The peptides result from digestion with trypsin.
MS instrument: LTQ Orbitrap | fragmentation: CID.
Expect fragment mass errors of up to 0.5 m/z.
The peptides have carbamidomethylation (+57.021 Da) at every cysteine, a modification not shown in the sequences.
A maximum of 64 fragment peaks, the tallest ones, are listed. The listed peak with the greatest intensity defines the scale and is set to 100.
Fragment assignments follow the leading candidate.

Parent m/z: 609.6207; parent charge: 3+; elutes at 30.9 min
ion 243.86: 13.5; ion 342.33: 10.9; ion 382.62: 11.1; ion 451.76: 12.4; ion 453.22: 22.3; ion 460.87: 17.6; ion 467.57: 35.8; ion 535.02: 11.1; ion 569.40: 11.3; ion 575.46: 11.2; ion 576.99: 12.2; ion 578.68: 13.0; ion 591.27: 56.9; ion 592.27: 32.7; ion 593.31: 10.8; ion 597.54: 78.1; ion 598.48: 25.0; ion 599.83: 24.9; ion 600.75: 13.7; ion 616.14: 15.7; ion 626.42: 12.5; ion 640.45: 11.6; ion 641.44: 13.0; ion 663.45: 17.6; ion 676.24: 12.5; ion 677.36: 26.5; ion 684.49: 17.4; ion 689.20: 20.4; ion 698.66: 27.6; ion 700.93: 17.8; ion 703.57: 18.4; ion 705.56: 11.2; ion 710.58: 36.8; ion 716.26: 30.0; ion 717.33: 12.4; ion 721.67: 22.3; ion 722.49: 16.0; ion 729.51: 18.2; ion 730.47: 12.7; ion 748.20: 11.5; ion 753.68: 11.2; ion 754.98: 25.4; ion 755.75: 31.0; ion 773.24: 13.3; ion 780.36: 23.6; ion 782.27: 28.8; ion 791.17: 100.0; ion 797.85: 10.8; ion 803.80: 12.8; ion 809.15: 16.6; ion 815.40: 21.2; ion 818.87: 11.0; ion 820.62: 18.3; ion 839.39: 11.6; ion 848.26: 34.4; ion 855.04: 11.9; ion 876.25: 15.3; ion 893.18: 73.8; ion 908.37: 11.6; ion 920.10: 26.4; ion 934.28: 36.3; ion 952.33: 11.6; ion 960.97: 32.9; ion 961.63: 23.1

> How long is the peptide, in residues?
15 residues long.

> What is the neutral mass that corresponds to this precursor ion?
1825.840 Da, calculated as (m/z − 1.00728) × 3.

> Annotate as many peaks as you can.
y5 (677.36); y7 +TD (893.18); y13^2+ (791.17); y14^2+ +N (848.26); b6^2+ (382.62); b8 +GI (934.28); b8^2+ (467.57); b11^2+ +TDE (640.45)

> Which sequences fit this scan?
MNFKDQGITDEMLER
ID confidence: very strong